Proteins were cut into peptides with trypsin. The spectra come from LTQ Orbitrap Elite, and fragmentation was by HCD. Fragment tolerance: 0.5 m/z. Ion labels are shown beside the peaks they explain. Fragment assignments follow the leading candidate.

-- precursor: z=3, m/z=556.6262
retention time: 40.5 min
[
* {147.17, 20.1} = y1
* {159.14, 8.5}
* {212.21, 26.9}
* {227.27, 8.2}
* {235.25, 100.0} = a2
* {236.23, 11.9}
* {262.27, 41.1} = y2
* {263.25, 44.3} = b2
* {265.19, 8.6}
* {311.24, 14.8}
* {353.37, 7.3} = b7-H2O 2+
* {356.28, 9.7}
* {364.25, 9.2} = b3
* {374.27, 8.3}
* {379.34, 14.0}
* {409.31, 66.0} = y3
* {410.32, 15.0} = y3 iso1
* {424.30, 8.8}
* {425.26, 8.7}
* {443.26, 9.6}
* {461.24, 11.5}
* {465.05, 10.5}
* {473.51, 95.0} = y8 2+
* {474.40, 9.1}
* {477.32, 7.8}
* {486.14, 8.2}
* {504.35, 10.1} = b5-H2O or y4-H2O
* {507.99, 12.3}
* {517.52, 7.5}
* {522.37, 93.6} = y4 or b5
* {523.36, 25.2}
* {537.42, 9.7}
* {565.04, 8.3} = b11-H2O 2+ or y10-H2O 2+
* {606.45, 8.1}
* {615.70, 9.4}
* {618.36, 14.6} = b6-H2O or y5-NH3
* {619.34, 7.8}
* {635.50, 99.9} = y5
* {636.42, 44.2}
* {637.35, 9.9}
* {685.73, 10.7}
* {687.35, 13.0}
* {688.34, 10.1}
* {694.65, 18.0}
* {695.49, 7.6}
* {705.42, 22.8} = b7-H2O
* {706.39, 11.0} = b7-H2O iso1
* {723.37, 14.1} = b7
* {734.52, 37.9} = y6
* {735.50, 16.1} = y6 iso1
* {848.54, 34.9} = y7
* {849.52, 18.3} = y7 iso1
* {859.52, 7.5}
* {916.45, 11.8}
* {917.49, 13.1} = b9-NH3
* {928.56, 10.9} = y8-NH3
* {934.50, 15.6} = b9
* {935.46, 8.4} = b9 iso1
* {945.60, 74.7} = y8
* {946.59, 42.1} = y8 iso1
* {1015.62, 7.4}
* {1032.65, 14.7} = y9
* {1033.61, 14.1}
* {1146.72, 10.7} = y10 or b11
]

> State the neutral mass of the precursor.
1666.857 Da, calculated as (m/z − 1.00728) × 3.

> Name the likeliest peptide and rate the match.
VYTGTNSPNVLLFDK (prob. 99%)

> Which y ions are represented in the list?
y1, y2, y3, y5, y6, y7, y8 and y9.

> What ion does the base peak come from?
The m/z 235.25 peak is a2, meaning the first 2 residues (VY), charge 1+, minus CO.